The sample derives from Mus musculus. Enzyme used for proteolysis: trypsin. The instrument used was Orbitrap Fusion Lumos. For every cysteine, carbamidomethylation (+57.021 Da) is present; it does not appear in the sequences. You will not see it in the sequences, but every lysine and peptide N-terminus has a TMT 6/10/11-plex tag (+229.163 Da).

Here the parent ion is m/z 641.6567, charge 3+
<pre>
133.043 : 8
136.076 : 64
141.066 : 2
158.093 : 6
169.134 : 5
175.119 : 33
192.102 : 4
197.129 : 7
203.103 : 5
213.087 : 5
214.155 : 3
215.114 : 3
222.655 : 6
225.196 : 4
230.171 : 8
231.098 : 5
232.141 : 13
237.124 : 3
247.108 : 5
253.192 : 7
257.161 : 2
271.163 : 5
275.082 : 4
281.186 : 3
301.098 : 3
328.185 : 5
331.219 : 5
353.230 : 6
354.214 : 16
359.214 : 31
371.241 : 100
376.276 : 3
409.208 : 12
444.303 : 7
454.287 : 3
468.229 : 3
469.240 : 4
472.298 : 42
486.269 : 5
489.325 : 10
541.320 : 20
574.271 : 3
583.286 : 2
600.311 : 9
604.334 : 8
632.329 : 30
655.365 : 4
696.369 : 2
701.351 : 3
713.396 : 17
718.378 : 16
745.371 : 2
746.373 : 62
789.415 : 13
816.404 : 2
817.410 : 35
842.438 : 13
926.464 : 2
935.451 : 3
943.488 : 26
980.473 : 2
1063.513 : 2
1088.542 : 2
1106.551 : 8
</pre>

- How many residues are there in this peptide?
  Residues: 14.

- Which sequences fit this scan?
  EICNAYTELNDPVR
Est. probability: 0.99

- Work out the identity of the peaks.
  {"133.043": "Imm-C(cam)", "136.076": "Imm-Y", "158.093": "y(1)-NH3", "169.134": "int PV-CO", "175.119": "y(1)", "197.129": "int PV", "203.103": "int TE-CO", "213.087": "int DP", "230.171": "whole tag", "231.098": "int TE", "257.161": "y(2)-NH3", "275.082": "int CN", "331.219": "a(1)", "353.230": "y(3)-H2O", "354.214": "y(3)-NH3", "359.214": "b(1)", "371.241": "y(3)", "444.303": "a(2)", "454.287": "b(2)-H2O", "469.240": "y(4)-NH3", "472.298": "b(2)", "486.269": "y(4)", "583.286": "y(5)-NH3", "600.311": "y(5)", "604.334": "a(3)", "632.329": "b(3)", "696.369": "y(6)-NH3", "713.396": "y(6)", "718.378": "a(4)", "746.373": "b(4)", "789.415": "a(5)", "817.410": "b(5)", "842.438": "y(7)", "926.464": "y(8)-NH3", "943.488": "y(8)", "980.473": "b(6)", "1063.513": "b(7)-H2O", "1088.542": "y(9)-H2O", "1106.551": "y(9)"}

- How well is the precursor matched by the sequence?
  From the calculated m/z, 641.6542, an error of +3.9 ppm follows.

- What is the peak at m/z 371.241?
  Assignment for m/z 371.241: y(3), i.e. the last 3 residues (PVR), charge 1+.

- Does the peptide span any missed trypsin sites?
  Missed cleavages: none.